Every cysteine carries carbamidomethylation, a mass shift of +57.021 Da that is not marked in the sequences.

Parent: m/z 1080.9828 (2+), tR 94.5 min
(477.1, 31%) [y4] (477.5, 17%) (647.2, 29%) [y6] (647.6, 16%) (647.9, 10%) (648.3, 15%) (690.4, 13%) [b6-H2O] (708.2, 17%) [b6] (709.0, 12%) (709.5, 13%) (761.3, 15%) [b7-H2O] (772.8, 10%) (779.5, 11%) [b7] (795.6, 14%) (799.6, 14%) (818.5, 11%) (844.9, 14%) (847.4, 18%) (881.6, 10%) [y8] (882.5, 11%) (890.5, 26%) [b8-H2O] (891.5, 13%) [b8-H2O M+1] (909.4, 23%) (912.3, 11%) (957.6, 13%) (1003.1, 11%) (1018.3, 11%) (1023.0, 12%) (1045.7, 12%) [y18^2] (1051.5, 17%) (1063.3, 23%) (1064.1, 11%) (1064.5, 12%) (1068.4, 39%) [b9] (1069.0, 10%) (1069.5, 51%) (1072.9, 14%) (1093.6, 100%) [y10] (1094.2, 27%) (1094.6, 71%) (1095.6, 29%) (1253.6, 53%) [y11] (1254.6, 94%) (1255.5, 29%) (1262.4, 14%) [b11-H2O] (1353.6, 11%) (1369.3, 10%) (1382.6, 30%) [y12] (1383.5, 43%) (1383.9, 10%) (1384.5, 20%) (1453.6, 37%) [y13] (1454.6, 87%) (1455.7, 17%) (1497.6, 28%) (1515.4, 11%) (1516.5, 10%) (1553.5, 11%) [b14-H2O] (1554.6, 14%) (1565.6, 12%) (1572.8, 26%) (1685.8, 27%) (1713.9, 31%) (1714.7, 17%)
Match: AYTLCVAECPDSFGLTNSR - 0.90
Mods: only the fixed ones
Share of listed intensity explained: 31%
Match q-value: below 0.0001
Protein's organism: Prymnesium parvum
Stretches of unproven order: Y2-V6, P10-D11, S12-F13, G14-L15, T16-R19

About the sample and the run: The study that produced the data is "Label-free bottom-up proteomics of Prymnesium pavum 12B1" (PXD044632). Sample from Prymnesium parvum. Recorded for this sample: strain: 12B1; material: lyophilized cell pellet; extract: tryptic peptides (urea/SDS lysate). The peptides come from proteins digested with trypsin. These are CID spectra acquired on Orbitrap Fusion. Expect fragment mass errors of up to 0.5 m/z.